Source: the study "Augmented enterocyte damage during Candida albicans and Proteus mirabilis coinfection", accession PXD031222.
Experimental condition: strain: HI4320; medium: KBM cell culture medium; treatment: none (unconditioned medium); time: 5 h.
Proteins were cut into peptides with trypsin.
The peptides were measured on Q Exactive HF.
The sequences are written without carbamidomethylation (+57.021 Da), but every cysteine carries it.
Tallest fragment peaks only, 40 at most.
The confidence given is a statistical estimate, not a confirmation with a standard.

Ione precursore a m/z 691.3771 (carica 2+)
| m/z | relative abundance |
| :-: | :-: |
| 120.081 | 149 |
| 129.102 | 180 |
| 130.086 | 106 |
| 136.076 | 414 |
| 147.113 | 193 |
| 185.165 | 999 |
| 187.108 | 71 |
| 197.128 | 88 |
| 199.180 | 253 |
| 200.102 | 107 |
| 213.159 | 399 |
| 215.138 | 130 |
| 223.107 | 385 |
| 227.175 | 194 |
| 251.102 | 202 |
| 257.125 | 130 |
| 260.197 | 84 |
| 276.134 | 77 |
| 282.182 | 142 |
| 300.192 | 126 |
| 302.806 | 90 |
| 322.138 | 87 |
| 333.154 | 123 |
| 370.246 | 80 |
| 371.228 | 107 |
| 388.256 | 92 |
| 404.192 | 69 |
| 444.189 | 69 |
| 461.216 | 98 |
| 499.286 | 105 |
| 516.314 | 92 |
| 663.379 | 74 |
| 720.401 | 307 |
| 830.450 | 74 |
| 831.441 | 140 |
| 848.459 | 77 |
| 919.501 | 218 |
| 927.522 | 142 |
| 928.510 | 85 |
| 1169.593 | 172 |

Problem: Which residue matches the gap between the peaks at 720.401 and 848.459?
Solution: Subtraction gives 128.058, which matches the residue mass of glutamine (Q) (128.059).

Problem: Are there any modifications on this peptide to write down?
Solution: Nope.

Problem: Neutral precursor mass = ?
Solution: M = (m/z − 1.00728) × 2 = 1380.740 Da.

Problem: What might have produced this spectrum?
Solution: IVSYAQGFQQLK
ID confidence: near certain
Other candidates: nothing close

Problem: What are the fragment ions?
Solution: 120.081 immonium F; 129.102 y1-H2O; 130.086 y1-NH3; 136.076 immonium Y; 147.113 y1; 185.165 a2; 187.108 internal VS; 200.102 internal AQ; 213.159 b2; 223.107 internal SY-CO; 251.102 internal SY; 257.125 internal QQ; 260.197 y2; 276.134 internal FQ; 282.182 b3-H2O; 300.192 b3; 322.138 internal SYA; 333.154 internal QGF; 370.246 y3-H2O; 371.228 y3-NH3; 388.256 y3; 404.192 internal FQQ; 461.216 internal QGFQ; 499.286 y4-NH3; 516.314 y4; 663.379 y5; 720.401 y6; 831.441 y7-NH3; 848.459 y7; 919.501 y8; 1169.593 y10

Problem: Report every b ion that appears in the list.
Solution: b2 and b3.

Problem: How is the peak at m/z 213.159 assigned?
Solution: At m/z 213.159: b2, corresponding to the first 2 residues (IV), charge 1+.

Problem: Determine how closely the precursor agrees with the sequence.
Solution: From the calculated m/z, 691.3774, an error of -0.4 ppm follows.